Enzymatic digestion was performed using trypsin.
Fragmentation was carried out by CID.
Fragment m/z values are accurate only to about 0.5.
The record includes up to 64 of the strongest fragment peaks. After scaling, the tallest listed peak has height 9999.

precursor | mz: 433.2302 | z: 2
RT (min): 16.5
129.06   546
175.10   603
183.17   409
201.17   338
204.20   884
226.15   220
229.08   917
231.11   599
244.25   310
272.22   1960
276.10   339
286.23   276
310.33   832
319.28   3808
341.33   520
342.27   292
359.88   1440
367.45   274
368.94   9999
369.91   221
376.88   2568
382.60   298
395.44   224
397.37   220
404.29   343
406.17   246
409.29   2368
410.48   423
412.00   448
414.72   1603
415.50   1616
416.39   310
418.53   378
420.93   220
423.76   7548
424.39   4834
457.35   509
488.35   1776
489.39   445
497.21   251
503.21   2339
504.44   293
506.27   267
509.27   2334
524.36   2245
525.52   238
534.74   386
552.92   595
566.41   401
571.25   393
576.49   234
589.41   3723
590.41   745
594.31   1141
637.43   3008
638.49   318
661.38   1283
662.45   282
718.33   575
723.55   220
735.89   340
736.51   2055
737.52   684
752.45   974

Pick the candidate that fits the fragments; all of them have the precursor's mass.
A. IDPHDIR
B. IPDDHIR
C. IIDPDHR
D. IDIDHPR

D, i.e. IDIDHPR. The counts of b and y ions that match are 6 for A, 3 for B, 5 for C and 12 for D.

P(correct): 99%
Peak annotations:
175.10	y1
272.22	y2
409.29	y3
524.36	y4
637.43	y5
319.28	y5++
752.45	y6
376.88	y6++
229.08	b2
342.27	b3
457.35	b4
594.31	b5
506.27	y4-H2O
310.33	y5-H2O++
201.17	a2
423.76	p-H2O++
410.48	y3 isotope
525.52	y4 isotope
638.49	y5 isotope